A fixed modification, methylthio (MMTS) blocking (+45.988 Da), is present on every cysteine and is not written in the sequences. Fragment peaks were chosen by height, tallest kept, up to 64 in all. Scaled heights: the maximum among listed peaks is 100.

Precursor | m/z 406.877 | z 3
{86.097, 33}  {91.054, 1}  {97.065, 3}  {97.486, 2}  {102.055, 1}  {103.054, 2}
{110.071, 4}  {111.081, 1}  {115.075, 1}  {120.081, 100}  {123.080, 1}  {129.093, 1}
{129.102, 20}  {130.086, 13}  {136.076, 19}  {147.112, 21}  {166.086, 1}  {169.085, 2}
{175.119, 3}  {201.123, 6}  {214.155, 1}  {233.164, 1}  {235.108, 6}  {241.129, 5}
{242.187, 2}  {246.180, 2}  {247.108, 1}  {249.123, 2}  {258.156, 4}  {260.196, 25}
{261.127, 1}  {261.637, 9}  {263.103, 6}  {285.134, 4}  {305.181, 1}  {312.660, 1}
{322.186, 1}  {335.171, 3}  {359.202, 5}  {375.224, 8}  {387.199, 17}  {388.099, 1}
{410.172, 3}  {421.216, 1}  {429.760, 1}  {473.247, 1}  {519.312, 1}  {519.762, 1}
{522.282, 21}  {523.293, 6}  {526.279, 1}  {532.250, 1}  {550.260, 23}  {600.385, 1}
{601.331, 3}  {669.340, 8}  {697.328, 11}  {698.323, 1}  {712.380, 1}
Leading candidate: TREYFFDLK, very strong, 99%
Modified residues: none
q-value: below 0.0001
Species: Saccharomyces cerevisiae
Observed mass: 1217.609 Da
Residues the ladder does not order: T1-R2
Peaks accounted for: 86.097 -> imm. L/I; 102.055 -> imm. E; 120.081 -> imm. F; 129.102 -> y1-H2O; 130.086 -> y1-NH3; 136.076 -> imm. Y; 147.112 -> y1; 235.108 -> int FD-CO; 241.129 -> b2-NH3; 242.187 -> y2-H2O; 258.156 -> b2; 260.196 -> y2; 263.103 -> int FD; 359.202 -> a3; 375.224 -> y3; 387.199 -> b3; 410.172 -> int FFD; 532.250 -> b4-H2O; 550.260 -> b4; 697.328 -> b5

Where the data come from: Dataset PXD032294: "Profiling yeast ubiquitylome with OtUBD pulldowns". Sample organism: Saccharomyces cerevisiae. The proteins underwent trypsin digestion. Run on Q Exactive.